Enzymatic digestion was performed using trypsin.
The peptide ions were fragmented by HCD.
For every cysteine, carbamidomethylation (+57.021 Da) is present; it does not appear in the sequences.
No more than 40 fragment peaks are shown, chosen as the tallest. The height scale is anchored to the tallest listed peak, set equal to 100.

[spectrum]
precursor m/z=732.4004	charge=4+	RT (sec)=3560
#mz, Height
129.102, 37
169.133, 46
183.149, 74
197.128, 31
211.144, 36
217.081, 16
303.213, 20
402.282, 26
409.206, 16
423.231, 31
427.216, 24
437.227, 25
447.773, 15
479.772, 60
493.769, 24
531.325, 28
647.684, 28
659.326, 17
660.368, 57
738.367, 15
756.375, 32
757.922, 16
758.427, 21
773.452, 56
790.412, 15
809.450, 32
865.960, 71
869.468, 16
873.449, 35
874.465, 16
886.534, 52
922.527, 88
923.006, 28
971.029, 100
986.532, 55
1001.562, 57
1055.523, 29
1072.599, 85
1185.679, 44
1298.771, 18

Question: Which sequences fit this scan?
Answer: KGM(ox)KESPVIPLSESELLADILEEVRK (prob. 99%)

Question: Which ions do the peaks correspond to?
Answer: 129.10 y_1-H2O; 169.13 internal PV-CO; 183.15 internal IP-CO; 197.13 internal PV; 211.14 internal IP; 217.08 internal ES; 303.21 y_2; 402.28 y_3; 427.22 internal PLSE; 437.23 b_8 2+; 493.77 b_9 2+; 531.33 y_4; 647.68 y_17 3+; 660.37 y_5; 756.38 b_7-H2O; 757.92 y_13 2+; 758.43 y_13 2+ isotope; 773.45 y_6; 809.45 b_8-CH4SO; 865.96 y_15 2+; 873.45 b_8; 886.53 y_7; 971.03 y_17 2+; 986.53 b_9; 1001.56 y_8; 1072.60 y_9; 1185.68 y_10; 1298.77 y_11

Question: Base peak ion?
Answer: m/z 971.029 = y_17 2+; the last 17 residues (PLSESELLADILEEVRK), charge 2+.

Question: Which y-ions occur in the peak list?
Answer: y2, y3, y4, y5, y6, y7, y8, y9, y10, y11, y13, y15 and y17.

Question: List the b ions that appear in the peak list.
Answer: b8 and b9.

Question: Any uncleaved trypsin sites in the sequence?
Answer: The peptide has 3, after K1, K4 and R25.